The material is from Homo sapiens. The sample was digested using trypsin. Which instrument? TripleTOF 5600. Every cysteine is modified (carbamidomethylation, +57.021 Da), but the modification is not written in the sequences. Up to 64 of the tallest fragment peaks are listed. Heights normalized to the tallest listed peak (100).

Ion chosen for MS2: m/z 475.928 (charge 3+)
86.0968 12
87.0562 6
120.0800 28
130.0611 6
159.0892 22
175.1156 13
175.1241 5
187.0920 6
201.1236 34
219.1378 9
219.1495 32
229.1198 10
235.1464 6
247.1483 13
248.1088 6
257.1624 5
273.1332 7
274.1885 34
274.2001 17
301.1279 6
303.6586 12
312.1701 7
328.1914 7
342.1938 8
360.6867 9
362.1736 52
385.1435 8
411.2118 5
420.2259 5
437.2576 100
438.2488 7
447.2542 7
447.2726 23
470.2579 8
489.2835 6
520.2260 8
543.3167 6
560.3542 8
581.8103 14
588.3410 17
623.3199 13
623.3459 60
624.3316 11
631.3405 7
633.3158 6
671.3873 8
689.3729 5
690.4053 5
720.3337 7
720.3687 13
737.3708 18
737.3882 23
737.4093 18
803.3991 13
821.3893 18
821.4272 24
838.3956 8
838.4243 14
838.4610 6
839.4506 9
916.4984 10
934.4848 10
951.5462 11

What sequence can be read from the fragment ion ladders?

The precursor at m/z 475.928 with charge 3+ has a neutral mass of 1424.762 Da.

y series, C-terminal end first, starting from the mass of water plus a proton (19.018):
y1 175.1156: +156.0978 = R
y2 274.1885: +99.0729 = V
y3 437.2576: +163.0691 = Y
y4 623.3199: +186.0623 = W
y5 737.3708: +114.0509 = N
y6 838.4243: +101.0535 = T
Going from the last y ion to the whole peptide (MH+): 587.35 = a stretch that the mass alone does not identify

Starting from a proton (1.007), the b series reads from the N-terminus:
b2 247.1483: +246.1410 = a gap, perhaps F + V
b3 362.1736: +115.0253 = D
b5 588.3410: +226.1674 = tentatively L/I + L/I

Partial sequence: <gap 246.1410>D<gap 226.1674>TNWYVR.

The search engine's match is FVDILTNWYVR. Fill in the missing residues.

246.1410 Da is FV, whose residues add up to 246.137.
226.1674 Da is IL, whose residues add up to 226.168.
Total: 1424.745 Da calculated, 1424.762 Da from the precursor.

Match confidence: 99%
Interpreted peaks: 86.10 immonium L/I, 87.06 immonium N, 120.08 immonium F, 159.09 immonium W, 175.12 y1, 201.12 internal-DI-CO, 219.15 a2, 229.12 internal-DI, 247.15 b2, 257.16 y2-NH3, 274.19 y2, 303.66 y4-NH3++, 312.17 y4++, 362.17 b3, 420.23 y3-NH3, 437.26 y3, 588.34 b5, 623.32 y4, 631.34 y10-NH3++, 671.39 b6-H2O, 720.33 y5-NH3, 737.37 y5, 821.39 y6-NH3, 838.42 y6, 934.48 y7-NH3